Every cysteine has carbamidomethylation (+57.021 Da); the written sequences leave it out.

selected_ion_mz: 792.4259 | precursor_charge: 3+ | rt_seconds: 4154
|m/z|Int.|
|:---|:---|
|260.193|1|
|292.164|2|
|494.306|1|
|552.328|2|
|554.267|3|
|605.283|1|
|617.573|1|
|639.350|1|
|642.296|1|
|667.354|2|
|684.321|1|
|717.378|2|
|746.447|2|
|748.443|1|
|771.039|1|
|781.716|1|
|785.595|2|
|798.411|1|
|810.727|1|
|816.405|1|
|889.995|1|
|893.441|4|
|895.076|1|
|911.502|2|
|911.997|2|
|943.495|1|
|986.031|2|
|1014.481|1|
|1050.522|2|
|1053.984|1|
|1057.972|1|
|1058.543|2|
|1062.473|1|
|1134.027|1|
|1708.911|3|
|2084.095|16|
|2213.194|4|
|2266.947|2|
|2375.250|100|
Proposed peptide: YKDFILYNTDDKIQGTLSLK (0.90)
Mods: none; Calculated monoisotopic mass: 2374.2420 Da; Precursor error: +5.8 ppm; Matched intensity: 79%; Bonds covered: 8 of 19; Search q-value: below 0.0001; Protein: Lipid/polyisoprenoid-binding YceI-like domain-containing protein (SAMN05444388_101125, A0A1M5FVG6); Organism: Flavobacterium johnsoniae; Observed mass: 2374.256 Da; Order taken from the database: Y1-K2, D3-F4, N8-D11, K12-I13, Q14-S18, L19-K20
Interpreted peaks: 2375.250 -> prec, 2084.095 -> y18, 554.267 -> b4, 1708.911 -> y15, 1058.543 -> b18 2+, 911.997 -> y16 2+ 13C, 667.354 -> b5, 292.164 -> b2, 746.447 -> y7, 911.502 -> y16 2+, 260.193 -> y2, 943.495 -> b7, 494.306 -> y9 2+, 639.350 -> a5, 798.411 -> y14 2+

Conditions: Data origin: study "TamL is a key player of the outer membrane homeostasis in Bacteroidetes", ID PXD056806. Species: Flavobacterium johnsoniae. Experimental condition: medium: CYE medium. Protein digestion was performed with trypsin. Mass spectrometer: timsTOF Pro.